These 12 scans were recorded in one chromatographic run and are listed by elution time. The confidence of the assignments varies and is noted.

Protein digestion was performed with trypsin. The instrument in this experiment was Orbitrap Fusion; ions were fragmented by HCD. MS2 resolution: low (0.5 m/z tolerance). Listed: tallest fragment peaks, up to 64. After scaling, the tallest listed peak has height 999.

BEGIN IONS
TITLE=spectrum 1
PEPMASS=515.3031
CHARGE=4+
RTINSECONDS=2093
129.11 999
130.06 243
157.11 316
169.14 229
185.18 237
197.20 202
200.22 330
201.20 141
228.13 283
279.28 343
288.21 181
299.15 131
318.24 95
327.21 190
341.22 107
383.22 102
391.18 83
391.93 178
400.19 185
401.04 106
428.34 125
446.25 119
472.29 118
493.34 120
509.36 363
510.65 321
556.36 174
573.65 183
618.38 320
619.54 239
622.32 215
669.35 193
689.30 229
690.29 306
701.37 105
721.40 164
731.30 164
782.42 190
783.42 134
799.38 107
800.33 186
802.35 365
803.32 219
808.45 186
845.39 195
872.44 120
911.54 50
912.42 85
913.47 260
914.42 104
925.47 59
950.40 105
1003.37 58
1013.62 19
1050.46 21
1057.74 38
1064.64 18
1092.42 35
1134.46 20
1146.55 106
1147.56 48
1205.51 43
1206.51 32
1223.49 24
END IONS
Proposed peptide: KLNAEIIKPVFLDEKNGK as its M+2 isotope - firm, 99%
Chemical formula: C94H158N24O27
Identified fragments:
318.24  y3
446.25  y4
288.21  y5++
690.29  y6
950.40  y8
1146.55  y10
573.65  y10++
556.36  b5
669.35  b6
782.42  b7
391.93  b7++
129.11  y1-H2O
618.38  b16+++ or b11-H2O++
510.65  p-H2O++++
1147.56  y10 isotope

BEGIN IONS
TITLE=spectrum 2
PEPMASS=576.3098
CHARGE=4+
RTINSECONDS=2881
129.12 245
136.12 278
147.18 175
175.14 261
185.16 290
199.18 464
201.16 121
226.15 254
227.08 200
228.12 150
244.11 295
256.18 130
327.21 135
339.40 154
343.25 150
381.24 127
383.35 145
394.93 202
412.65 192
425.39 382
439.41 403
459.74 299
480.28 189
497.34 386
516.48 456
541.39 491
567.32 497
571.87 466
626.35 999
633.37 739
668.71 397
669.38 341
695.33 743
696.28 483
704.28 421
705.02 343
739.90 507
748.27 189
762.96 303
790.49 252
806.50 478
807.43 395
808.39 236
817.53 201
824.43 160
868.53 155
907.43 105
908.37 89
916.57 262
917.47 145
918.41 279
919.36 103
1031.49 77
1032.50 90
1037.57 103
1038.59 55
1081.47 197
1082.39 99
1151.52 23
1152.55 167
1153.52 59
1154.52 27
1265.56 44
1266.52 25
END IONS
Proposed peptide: RIINEPTAAALAYGLDKGTGN[Deamidated]R - good, 90%
Chemical formula: C99H164N30O33
Identified fragments:
175.14  y1
633.37  y6
748.27  y7
918.41  y9
459.74  y9++
1081.47  y10
541.39  y10++
1152.55  y11
1265.56  y12
668.71  y13++
704.28  y14++
739.90  y15++
790.49  y16++
383.35  b3
497.34  b4
626.35  b5
824.43  b7
412.65  b7++
1037.57  b10
480.28  b4-NH3
806.50  b7-H2O
129.12  a1
571.87  p-H2O++++
136.12  immonium Y
919.36  y9 isotope
1038.59  b10 isotope
1082.39  y10 isotope
1153.52  y11 isotope
1266.52  y12 isotope

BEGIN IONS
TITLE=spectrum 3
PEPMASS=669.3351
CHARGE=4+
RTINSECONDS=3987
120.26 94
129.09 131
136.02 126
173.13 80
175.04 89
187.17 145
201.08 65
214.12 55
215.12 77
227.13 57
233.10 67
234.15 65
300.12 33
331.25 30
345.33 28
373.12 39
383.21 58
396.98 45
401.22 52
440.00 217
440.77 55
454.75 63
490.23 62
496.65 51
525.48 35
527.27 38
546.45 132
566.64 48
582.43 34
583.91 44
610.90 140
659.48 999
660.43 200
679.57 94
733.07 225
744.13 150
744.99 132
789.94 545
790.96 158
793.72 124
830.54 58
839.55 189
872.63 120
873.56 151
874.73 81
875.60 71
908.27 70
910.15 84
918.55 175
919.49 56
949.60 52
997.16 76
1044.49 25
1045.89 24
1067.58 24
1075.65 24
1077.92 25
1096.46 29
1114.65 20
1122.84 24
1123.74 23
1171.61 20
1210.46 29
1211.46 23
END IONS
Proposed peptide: YSDN[Deamidated]GSTLSAVNFPEVSLPLHGGRR - fair, 80%; or anything else - speculative, 20%
Identified fragments:
175.04  y1
331.25  y2
582.43  y5
546.45  y10++
610.90  y11++
659.48  y12++
440.00  y12+++
733.07  y13++
789.94  y14++
839.55  y15++
918.55  y17++
1096.46  b11
1210.46  b12
679.57  b13++
233.10  b2-H2O
908.27  b9-H2O
120.26  immonium F
136.02  immonium Y
1211.46  b12 isotope

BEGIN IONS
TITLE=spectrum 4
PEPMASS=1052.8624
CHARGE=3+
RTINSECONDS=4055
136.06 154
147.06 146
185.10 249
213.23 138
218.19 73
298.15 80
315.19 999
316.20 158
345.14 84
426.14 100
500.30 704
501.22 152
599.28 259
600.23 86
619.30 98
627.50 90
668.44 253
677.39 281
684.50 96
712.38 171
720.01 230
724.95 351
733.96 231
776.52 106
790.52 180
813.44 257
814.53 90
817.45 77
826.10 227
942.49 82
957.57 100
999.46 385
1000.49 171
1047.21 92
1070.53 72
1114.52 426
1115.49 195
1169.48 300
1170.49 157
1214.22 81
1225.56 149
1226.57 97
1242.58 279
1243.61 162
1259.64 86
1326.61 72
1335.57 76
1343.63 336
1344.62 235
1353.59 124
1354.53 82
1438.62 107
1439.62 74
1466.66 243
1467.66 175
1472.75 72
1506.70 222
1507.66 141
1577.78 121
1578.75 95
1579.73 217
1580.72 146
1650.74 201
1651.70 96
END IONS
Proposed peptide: VLEN[Ammonia-loss]AEGDRTTPSIIAYTQDGETLVGQPAK - fair, 70%; or anything else - speculative, 30%
Identified fragments:
147.06  y1
218.19  y2
315.19  y3
500.30  y5
599.28  y6
712.38  y7
813.44  y8
942.49  y9
999.46  y10
1114.52  y11
1242.58  y12
1343.63  y13
1506.70  y14
1577.78  y15
1259.64  y24++
1472.75  y28++
1169.48  b11
1353.59  b13
677.39  b13++
1466.66  b14
733.96  b14++
1579.73  b15
790.52  b15++
1650.74  b16
826.10  b16++
298.15  y3-NH3
426.14  y4-NH3
1225.56  y12-NH3
1326.61  y13-NH3
1335.57  b13-H2O
724.95  b14-H2O++
1070.53  b20-H2O++
1214.22  b23-H2O++
185.10  a2
136.06  immonium Y
501.22  y5 isotope
600.23  y6 isotope
814.53  y8 isotope
1000.49  y10 isotope
1115.49  y11 isotope
1170.49  b11 isotope
1226.57  y12-NH3 isotope
1243.61  y12 isotope
1344.62  y13 isotope
1354.53  b13 isotope
1467.66  b14 isotope
1507.66  y14 isotope
1578.75  y15 isotope
1580.72  b15 isotope
1651.70  b16 isotope

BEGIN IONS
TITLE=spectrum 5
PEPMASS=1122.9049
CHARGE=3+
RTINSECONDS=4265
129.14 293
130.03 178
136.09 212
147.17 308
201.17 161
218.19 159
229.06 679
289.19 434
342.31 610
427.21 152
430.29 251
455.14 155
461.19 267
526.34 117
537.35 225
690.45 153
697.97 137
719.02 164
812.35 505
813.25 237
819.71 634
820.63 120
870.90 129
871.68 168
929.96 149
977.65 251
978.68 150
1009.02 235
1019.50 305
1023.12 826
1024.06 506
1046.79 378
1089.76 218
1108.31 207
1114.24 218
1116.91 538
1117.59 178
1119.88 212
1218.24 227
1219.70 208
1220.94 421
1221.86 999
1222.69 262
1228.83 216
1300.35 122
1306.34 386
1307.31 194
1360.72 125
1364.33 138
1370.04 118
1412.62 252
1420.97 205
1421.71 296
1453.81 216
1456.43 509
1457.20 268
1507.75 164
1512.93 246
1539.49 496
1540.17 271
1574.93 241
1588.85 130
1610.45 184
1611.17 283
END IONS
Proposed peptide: VEIIANDQGNRTTPSYVAFTDTERLIGDAAK as its M+1 isotope - good, 90%
Chemical formula: C145H233N41O51
Identified fragments:
147.17  y1
218.19  y2
289.19  y3
461.19  y5
537.35  y10++
719.02  y13++
1507.75  y14
977.65  y18++
1306.34  y24++
1420.97  y26++
1456.43  y27++
1512.93  y28++
1009.02  y28+++
1046.79  y29+++
229.06  b2
342.31  b3
455.14  b4
526.34  b5
1412.62  b13
929.96  b17++
1539.49  b28++
1574.93  b29++
1610.45  b30++
129.14  y1-H2O
1588.85  y15-H2O
427.21  a4
201.17  a2 or y2-NH3
1089.76  b20++ or y30+++
1116.91  p-H2O+++
136.09  immonium Y

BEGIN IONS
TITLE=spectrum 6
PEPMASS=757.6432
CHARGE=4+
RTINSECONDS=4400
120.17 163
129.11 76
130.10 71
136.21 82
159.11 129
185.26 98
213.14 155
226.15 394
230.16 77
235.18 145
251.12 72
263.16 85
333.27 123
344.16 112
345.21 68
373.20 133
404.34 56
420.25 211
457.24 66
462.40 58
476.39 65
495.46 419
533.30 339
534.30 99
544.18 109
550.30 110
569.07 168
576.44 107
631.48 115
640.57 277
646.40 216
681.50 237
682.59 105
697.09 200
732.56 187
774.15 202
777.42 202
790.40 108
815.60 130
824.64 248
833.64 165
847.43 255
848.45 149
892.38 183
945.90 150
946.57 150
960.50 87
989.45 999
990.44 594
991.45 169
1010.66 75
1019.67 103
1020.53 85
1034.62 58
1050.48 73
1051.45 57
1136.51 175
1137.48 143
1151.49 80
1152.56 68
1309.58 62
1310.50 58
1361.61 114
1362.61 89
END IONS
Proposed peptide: GTLKGHNGWVTQIATTPQFPDMILSASR as its M+1 isotope - good, 90%
Chemical formula: C134H212N38O40S
Identified fragments:
333.27  y3
420.25  y4
533.30  y5
646.40  y6
777.42  y7
892.38  y8
989.45  y9
495.46  y9++
1136.51  y10
569.07  y10++
1361.61  y12
681.50  y12++
457.24  b5
476.39  b9++
1050.48  b10
1151.49  b11
576.44  b11++
640.57  b12++
697.09  b13++
732.56  b14++
833.64  b16++
945.90  b18++
1019.67  b19++
824.64  b16-H2O++
1010.66  b19-H2O++
774.15  b15-H2O++ or y14-NH3++
120.17  immonium F
534.30  y5 isotope
990.44  y9 isotope
1051.45  b10 isotope
1137.48  y10 isotope
1152.56  b11 isotope
1362.61  y12 isotope

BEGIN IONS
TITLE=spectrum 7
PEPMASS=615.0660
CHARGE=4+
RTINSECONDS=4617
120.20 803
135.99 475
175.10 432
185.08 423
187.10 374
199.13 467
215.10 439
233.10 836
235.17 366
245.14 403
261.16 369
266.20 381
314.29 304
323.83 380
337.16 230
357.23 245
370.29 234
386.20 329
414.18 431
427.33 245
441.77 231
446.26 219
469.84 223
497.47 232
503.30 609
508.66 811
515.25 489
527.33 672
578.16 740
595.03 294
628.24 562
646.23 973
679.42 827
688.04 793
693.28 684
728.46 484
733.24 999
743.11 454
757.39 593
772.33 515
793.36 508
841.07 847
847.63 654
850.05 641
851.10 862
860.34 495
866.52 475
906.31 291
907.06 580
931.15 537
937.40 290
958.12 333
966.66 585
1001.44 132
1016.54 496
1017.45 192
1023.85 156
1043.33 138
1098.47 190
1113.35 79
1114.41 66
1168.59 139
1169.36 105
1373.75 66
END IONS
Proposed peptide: RAGELTEDEVERVITIMQ[Deamidated]NPR - good, 85%; or RAGELTEDEVERVITIMQN[Deamidated]PR - speculative, 15%
Chemical formula: C102H173N31O37S
Identified fragments (first sequence):
175.10  y1
386.20  y3
515.25  y4
646.23  y5
323.83  y5++
860.34  y7
679.42  y11++
793.36  y13++
851.10  y14++
414.18  b4
527.33  b5
757.39  b7
1001.44  b9
693.28  b12++
743.11  b13++
850.05  b15++
370.29  b7-H2O++
628.24  b6 or y5-H2O
906.31  b16++ or y15-H2O++

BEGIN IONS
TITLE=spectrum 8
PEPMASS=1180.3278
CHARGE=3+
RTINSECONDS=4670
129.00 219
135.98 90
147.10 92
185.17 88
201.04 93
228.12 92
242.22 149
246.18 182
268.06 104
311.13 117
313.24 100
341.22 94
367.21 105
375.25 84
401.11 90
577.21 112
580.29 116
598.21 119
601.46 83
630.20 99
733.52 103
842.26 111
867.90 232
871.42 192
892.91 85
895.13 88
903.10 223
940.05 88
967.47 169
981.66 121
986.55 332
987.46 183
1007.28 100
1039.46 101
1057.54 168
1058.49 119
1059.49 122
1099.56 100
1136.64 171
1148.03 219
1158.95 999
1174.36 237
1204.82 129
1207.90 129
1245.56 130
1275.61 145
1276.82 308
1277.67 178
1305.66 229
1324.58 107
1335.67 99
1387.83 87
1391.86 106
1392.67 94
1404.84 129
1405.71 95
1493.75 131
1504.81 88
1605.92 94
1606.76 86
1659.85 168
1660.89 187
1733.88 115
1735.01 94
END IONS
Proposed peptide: IGGIGTVPVGRVETGVLKPGM[Oxidation]VVTFAPVNVTTEVK as its M+1 isotope - speculative, 35%; or anything else - fair, 65%
Identified fragments:
147.10  y1
246.18  y2
375.25  y3
577.21  y5
986.55  y9
1057.54  y10
1305.66  y12
1404.84  y13
903.10  y17++
967.47  y18++
228.12  b3
341.22  b4
598.21  b7
1605.92  b17
1733.88  b18
867.90  b18++
630.20  b20+++
1276.82  b26++
871.42  y8-H2O
1387.83  y13-NH3
580.29  b7-H2O
1158.95  b24-H2O++
313.24  a4
1174.36  p-H2O+++
987.46  y9 isotope
1058.49  y10 isotope
1405.71  y13 isotope
1606.76  b17 isotope
1735.01  b18 isotope

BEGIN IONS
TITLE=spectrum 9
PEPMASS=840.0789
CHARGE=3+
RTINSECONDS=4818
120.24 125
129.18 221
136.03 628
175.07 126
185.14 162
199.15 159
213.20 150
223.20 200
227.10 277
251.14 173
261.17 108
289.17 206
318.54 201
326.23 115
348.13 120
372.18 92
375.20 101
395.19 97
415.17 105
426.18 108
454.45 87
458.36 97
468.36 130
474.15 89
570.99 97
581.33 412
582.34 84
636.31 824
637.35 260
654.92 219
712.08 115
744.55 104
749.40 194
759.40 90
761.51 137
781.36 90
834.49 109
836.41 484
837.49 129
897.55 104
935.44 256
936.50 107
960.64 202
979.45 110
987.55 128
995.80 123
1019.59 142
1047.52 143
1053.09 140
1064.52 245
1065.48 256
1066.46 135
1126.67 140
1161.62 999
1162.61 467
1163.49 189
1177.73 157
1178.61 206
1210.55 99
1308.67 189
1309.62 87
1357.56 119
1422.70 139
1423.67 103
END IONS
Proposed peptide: YSDN[Deamidated]GSTLSAVNFPEVSLPLHGGR - good, 90%; or YSDNGSTLSAVN[Deamidated]FPEVSLPLHGGR - speculative, 5%
Chemical formula: C110H168N30O38
Identified fragments (first sequence):
175.07  y1
289.17  y3
426.18  y4
636.31  y6
749.40  y7
375.20  y7++
836.41  y8
935.44  y9
468.36  y9++
1064.52  y10
1161.62  y11
581.33  y11++
1308.67  y12
654.92  y12++
1422.70  y13
712.08  y13++
761.51  y14++
1019.59  y20++
251.14  b2
1210.55  b12
1357.56  b13
348.13  b3-H2O
979.45  b10-H2O
136.03  immonium Y
637.35  y6 isotope
837.49  y8 isotope
936.50  y9 isotope
1162.61  y11 isotope
1309.62  y12 isotope
1423.67  y13 isotope

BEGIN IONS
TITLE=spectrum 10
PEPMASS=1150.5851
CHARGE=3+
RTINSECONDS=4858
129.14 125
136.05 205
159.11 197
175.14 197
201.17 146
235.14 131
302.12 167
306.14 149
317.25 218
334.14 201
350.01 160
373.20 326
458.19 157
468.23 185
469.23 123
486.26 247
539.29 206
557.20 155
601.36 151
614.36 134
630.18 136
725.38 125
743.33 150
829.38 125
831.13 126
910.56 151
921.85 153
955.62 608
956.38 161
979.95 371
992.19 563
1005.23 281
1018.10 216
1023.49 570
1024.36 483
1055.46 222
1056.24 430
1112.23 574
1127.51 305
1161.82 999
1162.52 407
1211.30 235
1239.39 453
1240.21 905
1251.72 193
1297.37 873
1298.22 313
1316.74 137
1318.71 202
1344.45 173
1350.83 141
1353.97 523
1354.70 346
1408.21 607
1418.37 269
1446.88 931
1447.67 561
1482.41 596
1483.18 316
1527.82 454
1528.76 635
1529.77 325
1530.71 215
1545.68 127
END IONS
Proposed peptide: ATEALAGELDGVVITVPAYFDDAQRQGTKDAAR as its M+1 isotope - firm, 99%
Chemical formula: C149H238N42O52
Identified fragments:
175.14  y1
317.25  y3
159.11  y3++
601.36  y11++
1316.74  y12
955.62  y17++
1005.23  y18++
1055.46  y19++
1112.23  y20++
1161.82  y21++
1211.30  y22++
1239.39  y23++
1297.37  y24++
1353.97  y25++
1418.37  y26++
1446.88  y27++
1482.41  y28++
302.12  b3
373.20  b4
486.26  b5
557.20  b6
614.36  b7
743.33  b8
1127.51  b12
829.38  y8-NH3
468.23  b5-H2O
539.29  b6-H2O
725.38  b8-H2O
458.19  a5
136.05  immonium Y

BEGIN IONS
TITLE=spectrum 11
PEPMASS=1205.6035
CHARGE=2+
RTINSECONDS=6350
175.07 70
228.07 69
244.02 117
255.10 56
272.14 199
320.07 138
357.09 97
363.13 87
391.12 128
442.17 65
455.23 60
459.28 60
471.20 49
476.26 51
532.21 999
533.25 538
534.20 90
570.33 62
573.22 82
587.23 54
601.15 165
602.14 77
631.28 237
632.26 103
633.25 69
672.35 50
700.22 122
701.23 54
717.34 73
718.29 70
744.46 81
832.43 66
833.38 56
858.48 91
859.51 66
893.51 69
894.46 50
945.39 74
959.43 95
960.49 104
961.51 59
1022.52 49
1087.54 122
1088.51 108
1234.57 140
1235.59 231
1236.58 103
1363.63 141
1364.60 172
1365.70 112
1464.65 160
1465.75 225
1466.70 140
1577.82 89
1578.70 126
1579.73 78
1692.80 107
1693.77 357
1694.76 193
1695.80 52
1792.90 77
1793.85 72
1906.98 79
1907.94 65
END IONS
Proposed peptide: FDGALNVDLTEFQTN[Deamidated]LVPYPR - tentative, 60%; or FDGALNVDLTEFQ[Deamidated]TNLVPYPR - speculative, 25%; or anything else - speculative, 15%
Identified fragments (first sequence):
175.07  y1
272.14  y2
532.21  y4
631.28  y5
744.46  y6
960.49  y8
1088.51  y9
1235.59  y10
1364.60  y11
1465.75  y12
1578.70  y13
1693.77  y14
1792.90  y15
1906.98  y16
320.07  b3
391.12  b4
717.34  b7
832.43  b8
945.39  b9
255.10  y2-NH3
601.15  b6-NH3
700.22  b7-NH3
363.13  a4
476.26  a5
602.14  b6-NH3 isotope
632.26  y5 isotope
701.23  b7-NH3 isotope
961.51  y8 isotope
1236.58  y10 isotope
1365.70  y11 isotope
1466.70  y12 isotope
1579.73  y13 isotope
1694.76  y14 isotope
1793.85  y15 isotope
1907.94  y16 isotope

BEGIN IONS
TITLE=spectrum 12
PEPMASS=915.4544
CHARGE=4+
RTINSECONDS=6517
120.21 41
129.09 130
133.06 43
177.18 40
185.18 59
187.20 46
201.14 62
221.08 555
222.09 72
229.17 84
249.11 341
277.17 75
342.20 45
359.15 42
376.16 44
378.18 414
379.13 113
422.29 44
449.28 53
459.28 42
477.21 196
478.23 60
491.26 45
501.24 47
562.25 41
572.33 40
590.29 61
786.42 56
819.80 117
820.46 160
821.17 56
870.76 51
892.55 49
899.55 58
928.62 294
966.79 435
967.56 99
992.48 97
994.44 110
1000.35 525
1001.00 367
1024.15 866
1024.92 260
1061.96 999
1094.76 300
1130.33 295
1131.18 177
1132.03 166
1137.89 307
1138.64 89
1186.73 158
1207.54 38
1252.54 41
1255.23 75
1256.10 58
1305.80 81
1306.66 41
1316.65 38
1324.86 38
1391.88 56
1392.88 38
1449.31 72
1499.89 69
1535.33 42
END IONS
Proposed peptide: TFEVLATN[Deamidated]GDTHLGGEDFDSRLINYLVEEFKK - fair, 70%; or TFEVLATNGDTHLGGEDFDSRLIN[Deamidated]YLVEEFKK - speculative, 5%; or anything else - speculative, 25%
Identified fragments (first sequence):
422.29  y3
892.55  y7
820.46  y13++
1130.33  y19++
1255.23  y21++
1305.80  y22++
1391.88  y24++
1449.31  y25++
966.79  y25+++
1499.89  y26++
1000.35  y26+++
1535.33  y27++
1024.15  y27+++
1061.96  y28+++
1094.76  y29+++
1137.89  y30+++
249.11  b2
378.18  b3
477.21  b4
590.29  b5
129.09  y1-H2O
459.28  b4-H2O
572.33  b5-H2O
221.08  a2
449.28  a4
1186.73  y20++ or y31+++
120.21  immonium F
379.13  b3 isotope
478.23  b4 isotope